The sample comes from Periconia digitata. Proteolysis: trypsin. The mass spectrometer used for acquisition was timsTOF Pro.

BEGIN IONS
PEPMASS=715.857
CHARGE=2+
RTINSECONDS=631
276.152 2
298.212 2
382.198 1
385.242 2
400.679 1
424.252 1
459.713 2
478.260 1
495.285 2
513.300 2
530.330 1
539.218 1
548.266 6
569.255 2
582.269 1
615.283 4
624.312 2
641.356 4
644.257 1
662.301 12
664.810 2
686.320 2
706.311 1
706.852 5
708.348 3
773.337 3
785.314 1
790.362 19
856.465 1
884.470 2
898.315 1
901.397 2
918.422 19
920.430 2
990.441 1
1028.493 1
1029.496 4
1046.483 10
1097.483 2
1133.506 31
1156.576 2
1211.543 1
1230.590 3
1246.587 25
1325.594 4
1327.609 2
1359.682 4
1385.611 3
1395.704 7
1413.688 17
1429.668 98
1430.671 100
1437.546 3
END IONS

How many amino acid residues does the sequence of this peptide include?
A total of 14 residues.

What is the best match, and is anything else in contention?
ALLSQQQNGSGAEK, probability 99%

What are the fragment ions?
- y2, 276.15
- y6, 548.27
- y7, 662.30
- y8, 790.36
- y9, 918.42
- y9^2, 459.71
- y10, 1046.48
- y11, 1133.51
- y12, 1246.59
- y13, 1359.68
- b3, 298.21
- b4, 385.24
- b5, 513.30
- b6, 641.36
- y8-17, 773.34
- y9-17, 901.40
- y12-17^2, 615.28
- b5-18, 495.29
- parent-18^2, 706.85